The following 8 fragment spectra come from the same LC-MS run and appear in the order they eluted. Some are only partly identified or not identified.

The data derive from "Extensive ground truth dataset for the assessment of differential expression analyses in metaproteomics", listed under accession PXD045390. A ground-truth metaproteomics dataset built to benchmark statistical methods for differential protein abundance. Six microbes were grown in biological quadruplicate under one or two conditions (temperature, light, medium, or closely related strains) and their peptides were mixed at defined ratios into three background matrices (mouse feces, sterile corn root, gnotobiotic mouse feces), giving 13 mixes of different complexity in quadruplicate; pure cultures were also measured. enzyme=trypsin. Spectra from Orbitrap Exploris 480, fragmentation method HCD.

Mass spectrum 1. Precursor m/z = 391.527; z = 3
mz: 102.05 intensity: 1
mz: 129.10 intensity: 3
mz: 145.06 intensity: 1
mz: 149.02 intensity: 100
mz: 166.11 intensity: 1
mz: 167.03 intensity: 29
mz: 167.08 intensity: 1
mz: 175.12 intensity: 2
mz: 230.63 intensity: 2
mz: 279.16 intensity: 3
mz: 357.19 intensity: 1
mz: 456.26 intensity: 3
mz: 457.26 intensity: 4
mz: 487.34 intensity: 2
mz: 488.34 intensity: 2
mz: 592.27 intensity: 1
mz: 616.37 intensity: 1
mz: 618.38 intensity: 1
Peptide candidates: no reliable match

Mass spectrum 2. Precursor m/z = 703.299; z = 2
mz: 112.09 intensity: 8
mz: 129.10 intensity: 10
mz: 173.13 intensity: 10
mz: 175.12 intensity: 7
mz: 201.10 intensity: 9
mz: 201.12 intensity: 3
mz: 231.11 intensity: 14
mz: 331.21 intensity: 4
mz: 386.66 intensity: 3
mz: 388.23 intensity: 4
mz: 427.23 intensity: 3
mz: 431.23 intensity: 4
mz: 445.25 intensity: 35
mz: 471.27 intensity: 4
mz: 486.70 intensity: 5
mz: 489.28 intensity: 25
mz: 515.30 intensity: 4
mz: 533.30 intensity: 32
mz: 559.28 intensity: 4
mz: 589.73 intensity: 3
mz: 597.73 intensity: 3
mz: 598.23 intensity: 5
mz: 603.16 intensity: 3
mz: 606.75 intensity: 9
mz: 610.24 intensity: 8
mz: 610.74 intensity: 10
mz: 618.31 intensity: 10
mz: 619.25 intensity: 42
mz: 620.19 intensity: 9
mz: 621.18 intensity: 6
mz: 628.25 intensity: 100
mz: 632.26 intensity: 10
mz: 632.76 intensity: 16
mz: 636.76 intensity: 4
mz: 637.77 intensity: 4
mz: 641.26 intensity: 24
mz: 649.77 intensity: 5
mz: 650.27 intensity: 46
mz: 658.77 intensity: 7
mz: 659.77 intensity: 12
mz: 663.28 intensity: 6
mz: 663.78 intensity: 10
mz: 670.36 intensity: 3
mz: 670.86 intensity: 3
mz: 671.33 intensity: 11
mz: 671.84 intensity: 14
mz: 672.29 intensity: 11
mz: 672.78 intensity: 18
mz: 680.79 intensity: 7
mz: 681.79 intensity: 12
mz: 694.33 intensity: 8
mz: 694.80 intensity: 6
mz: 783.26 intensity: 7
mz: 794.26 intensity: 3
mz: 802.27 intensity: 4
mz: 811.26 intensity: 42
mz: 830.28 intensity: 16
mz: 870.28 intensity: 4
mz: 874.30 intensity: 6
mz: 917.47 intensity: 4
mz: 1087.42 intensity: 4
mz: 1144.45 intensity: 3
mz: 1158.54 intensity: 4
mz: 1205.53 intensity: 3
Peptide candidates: none found

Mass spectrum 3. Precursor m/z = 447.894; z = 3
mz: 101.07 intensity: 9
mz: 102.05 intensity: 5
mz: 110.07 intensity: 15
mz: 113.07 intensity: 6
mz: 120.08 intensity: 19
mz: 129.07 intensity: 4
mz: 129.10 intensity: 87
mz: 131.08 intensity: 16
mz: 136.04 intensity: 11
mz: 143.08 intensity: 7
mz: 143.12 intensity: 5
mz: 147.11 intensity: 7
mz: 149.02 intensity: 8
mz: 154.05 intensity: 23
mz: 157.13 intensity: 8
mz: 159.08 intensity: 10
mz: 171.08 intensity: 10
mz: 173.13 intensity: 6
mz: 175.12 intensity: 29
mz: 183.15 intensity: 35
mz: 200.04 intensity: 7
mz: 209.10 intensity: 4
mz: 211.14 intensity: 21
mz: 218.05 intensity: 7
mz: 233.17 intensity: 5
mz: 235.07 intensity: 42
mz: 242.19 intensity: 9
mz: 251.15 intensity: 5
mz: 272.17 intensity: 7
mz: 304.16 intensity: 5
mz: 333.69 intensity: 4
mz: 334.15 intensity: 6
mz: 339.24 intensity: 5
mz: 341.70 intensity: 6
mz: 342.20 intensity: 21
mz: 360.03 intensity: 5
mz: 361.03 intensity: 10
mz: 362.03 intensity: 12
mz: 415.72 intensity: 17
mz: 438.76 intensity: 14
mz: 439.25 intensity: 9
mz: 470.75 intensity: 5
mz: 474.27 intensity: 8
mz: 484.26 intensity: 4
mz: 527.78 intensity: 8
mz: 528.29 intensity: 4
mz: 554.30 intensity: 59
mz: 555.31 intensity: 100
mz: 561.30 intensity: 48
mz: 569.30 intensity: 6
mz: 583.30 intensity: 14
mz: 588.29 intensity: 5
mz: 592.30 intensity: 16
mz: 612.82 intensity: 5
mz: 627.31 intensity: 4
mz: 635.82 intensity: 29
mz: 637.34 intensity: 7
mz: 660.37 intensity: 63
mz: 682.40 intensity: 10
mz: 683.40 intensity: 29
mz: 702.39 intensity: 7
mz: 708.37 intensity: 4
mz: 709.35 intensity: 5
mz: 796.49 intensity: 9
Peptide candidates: no peptide assigned

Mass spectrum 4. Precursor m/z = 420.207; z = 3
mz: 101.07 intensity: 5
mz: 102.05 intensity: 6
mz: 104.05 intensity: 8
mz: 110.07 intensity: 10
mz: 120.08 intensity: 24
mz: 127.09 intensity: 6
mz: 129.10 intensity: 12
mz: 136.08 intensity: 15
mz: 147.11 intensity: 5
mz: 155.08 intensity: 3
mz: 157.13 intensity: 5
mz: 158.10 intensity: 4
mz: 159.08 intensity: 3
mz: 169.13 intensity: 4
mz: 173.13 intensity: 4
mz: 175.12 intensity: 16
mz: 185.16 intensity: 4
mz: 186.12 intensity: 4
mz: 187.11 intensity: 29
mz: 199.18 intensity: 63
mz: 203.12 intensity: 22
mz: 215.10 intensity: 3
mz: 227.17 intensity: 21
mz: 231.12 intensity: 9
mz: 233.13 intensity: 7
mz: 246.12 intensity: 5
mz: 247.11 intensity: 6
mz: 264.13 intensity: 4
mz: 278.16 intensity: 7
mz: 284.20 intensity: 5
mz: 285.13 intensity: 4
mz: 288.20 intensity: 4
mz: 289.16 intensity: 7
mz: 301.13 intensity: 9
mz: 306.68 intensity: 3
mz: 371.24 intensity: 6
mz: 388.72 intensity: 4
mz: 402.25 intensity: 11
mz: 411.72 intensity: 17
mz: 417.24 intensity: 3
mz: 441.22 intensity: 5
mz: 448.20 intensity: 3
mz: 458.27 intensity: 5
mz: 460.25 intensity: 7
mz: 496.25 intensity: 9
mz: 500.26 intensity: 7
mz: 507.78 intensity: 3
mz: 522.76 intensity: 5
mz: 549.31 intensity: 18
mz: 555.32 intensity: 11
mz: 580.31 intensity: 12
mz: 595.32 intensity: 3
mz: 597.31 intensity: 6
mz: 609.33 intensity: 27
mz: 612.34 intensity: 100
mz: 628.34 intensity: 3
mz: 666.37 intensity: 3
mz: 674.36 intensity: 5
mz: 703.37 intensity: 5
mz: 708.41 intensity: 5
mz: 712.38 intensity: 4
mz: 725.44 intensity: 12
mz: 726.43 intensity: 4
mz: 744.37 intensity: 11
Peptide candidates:
- DVYHFHGLDR (moderate, 80%)
Annotated peaks: 175.12 (y1 +R), 460.25 (y4 +GLD), 597.31 (y5 +H), 744.37 (y6 +F), 441.22 (y7++ +H), 522.76 (y8++ +Y), 215.10 (b2 +DV), 187.11 (a2), 110.07 (Imm-H), 120.08 (Imm-F), 136.08 (Imm-Y)

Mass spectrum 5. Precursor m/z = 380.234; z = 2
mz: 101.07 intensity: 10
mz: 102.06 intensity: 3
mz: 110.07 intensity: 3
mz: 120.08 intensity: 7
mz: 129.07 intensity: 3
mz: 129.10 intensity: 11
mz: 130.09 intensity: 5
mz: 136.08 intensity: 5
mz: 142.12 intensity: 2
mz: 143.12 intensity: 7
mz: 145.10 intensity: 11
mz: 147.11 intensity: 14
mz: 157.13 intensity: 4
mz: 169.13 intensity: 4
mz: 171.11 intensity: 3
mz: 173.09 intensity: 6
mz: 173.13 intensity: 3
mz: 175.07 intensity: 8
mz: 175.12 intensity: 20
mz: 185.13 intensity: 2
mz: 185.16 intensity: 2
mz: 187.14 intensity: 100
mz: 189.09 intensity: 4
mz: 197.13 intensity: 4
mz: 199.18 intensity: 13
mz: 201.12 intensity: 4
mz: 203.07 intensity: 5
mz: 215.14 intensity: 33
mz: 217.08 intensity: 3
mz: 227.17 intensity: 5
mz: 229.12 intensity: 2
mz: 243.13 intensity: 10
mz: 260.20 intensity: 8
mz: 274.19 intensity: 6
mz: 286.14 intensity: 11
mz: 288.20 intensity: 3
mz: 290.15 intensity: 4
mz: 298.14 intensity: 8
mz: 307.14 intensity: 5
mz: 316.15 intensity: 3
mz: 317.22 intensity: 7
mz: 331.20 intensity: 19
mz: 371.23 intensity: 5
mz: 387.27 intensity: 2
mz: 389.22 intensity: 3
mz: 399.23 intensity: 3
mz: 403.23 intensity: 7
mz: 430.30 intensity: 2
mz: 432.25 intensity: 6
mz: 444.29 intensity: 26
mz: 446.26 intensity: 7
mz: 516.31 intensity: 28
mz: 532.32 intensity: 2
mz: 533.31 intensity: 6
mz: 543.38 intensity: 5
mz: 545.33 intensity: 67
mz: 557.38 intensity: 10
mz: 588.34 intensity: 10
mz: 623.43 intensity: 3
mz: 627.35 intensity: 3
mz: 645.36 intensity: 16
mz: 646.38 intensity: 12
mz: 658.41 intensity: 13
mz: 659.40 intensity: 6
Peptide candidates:
- TIIDGLK (high, 85%)
- TLVDALK (very low, 5%)
The evidence is split between these peptides.
Annotated peaks under the best match: 147.11 (y1 +K), 260.20 (y2 +L), 317.22 (y3 +G), 432.25 (y4 +D), 545.33 (y5 +I), 658.41 (y6 +I), 215.14 (b2 +TI), 129.10 (y1-H2O), 130.09 (y1-NH3), 197.13 (b2-H2O), 187.14 (a2), 371.23 (p-H2O++), 143.12 (GL-CO internal), 171.11 (GL internal), 199.18 (II-CO internal), 201.12 (ID-CO internal), 227.17 (II internal), 229.12 (ID internal), 286.14 (IDG internal), 399.23 (IIDG internal)

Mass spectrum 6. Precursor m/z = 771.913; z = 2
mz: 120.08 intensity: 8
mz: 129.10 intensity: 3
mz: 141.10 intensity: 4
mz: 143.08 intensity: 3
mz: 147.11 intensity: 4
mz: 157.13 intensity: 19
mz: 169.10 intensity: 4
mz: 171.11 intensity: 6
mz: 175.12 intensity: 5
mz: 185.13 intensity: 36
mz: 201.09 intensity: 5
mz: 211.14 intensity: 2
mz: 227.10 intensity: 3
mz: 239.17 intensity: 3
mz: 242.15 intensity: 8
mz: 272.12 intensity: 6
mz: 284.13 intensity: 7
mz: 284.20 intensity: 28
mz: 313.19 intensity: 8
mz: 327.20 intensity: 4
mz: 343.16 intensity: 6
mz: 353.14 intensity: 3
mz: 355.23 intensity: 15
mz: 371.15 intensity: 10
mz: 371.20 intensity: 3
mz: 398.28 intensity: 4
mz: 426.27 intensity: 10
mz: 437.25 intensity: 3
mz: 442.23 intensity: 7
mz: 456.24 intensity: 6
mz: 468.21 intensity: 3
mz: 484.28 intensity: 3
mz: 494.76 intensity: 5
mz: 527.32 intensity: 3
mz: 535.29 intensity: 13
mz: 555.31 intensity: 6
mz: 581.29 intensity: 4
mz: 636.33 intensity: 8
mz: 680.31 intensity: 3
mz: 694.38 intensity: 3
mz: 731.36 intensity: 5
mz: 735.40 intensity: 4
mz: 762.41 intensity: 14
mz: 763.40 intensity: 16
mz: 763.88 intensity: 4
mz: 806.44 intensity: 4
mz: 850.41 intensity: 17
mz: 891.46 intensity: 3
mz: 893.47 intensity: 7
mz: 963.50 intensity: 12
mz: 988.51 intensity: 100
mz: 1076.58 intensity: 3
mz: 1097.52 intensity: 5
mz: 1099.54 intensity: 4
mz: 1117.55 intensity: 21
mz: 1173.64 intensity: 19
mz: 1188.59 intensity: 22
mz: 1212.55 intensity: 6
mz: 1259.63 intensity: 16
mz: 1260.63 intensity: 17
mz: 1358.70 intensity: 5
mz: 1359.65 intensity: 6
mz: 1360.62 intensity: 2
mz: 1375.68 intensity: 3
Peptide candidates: no confident match
Several fragments fit a peptide of similar m/z: IAFDGM[+15.9949]SAVTGPYAK (2+, m/z 772.38): 147.11 (y1), 185.13 (b2), 636.33 (y6), 735.40 (y7), 806.44 (y8), 893.47 (y9), 1097.52 (y11), 1212.55 (y12)

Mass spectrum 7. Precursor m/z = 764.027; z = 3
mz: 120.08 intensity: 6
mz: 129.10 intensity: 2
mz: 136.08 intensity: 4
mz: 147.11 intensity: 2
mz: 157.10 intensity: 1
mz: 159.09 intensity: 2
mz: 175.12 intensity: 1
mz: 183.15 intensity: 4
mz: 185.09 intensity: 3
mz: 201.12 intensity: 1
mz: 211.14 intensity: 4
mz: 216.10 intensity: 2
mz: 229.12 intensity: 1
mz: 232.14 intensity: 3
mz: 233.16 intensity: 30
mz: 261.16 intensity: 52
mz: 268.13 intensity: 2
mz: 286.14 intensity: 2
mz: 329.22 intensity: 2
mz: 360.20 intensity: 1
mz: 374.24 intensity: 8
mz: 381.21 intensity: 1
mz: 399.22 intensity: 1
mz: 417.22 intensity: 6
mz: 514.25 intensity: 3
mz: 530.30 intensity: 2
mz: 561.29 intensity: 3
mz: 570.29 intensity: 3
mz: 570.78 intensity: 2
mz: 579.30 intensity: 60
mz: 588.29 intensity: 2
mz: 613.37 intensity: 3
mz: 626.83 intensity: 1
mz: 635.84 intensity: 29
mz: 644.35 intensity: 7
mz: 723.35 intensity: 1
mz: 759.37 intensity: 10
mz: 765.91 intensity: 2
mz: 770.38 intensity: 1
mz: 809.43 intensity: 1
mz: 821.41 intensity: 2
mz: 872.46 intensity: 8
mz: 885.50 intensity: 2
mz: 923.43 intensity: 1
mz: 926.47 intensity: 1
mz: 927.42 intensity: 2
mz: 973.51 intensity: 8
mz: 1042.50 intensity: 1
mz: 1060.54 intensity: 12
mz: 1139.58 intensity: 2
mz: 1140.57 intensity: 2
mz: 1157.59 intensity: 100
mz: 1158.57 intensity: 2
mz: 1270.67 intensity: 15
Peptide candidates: no confident match

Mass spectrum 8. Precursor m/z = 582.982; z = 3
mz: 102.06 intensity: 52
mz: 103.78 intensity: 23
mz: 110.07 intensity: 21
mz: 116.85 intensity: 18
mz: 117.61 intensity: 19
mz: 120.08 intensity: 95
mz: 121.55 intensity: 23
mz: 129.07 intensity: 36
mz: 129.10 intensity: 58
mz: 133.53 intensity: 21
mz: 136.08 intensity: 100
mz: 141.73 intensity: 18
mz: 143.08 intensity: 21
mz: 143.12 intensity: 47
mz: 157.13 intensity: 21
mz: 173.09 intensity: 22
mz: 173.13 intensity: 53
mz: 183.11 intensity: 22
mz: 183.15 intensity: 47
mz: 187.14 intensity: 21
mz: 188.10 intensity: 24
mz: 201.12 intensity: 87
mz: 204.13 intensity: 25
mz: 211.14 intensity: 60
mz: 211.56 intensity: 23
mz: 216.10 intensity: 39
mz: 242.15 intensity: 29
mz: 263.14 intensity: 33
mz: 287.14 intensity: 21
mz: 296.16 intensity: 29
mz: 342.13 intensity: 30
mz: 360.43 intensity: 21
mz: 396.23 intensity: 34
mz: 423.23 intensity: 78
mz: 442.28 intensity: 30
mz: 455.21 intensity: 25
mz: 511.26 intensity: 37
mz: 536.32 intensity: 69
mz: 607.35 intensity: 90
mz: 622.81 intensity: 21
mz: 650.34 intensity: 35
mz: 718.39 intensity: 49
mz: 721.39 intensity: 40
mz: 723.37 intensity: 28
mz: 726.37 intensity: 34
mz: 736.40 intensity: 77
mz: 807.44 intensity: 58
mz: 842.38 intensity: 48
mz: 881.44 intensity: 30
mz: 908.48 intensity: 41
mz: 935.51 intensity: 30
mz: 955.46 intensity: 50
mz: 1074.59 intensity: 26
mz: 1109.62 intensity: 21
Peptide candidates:
- LSPDELALTAEAIFTR (very high, 99%)
Annotated peaks: 423.23 (y3 +FTR), 536.32 (y4 +I), 607.35 (y5 +A), 736.40 (y6 +E), 807.44 (y7 +A), 908.48 (y8 +T), 201.12 (b2 +LS), 726.37 (b7), 718.39 (y6-H2O), 1074.59 (y10-H2O), 183.11 (b2-H2O), 173.13 (a2), 342.13 (PDE internal), 102.06 (Imm-E), 120.08 (Imm-F)